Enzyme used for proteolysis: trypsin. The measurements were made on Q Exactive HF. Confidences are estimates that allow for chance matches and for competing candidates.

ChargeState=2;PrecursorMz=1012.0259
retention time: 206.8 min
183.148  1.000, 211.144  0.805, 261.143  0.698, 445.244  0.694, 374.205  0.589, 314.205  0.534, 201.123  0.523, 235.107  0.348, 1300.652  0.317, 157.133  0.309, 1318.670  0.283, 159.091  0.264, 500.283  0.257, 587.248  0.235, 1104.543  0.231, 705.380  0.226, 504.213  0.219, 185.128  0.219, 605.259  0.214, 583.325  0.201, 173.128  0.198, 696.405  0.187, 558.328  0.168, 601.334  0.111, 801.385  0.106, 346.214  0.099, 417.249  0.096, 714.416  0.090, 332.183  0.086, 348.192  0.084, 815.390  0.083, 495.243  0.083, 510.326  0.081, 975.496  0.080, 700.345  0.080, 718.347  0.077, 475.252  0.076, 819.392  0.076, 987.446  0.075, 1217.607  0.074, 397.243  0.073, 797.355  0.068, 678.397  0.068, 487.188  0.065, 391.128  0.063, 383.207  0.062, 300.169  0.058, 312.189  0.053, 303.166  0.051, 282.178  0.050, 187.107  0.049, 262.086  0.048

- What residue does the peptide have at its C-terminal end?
  Glutamate, symbol E.

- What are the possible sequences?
  SLIWTLNM[Oxidation]ELTPIYAIE
Match confidence: firm

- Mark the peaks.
  157.133 (AI-CO internal), 159.091 (imm. W), 173.128 (a2), 183.148 (PI-CO internal), 185.128 (AI internal), 201.123 (b2), 211.144 (PI internal), 235.107 (YA internal), 261.143 (y2), 262.086 (NM[Oxidation] internal), 300.169 (IW internal), 312.189 (LTP internal), 314.205 (b3), 332.183 (y3), 348.192 (IYA internal), 374.205 (PIY internal), 391.128 (NM[Oxidation]E internal), 445.244 (PIYA internal), 475.252 (TPIY internal), 495.243 (y4), 500.283 (b4), 504.213 (LNM[Oxidation]E internal), 558.328 (PIYAI internal), 583.325 (b5-H2O), 601.334 (b5), 696.405 (b6-H2O), 705.380 (y6), 714.416 (b6), 975.496 (b8), 1104.543 (b9), 1217.607 (b10), 1300.652 (b11-H2O), 1318.670 (b11)

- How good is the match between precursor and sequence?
  Calculated m/z: 1012.0265; error: -0.6 ppm.

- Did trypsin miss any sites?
  The peptide contains none.

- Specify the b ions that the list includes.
  b2, b3, b4, b5, b6, b8, b9, b10 and b11.

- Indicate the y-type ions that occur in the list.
  y2, y3, y4 and y6.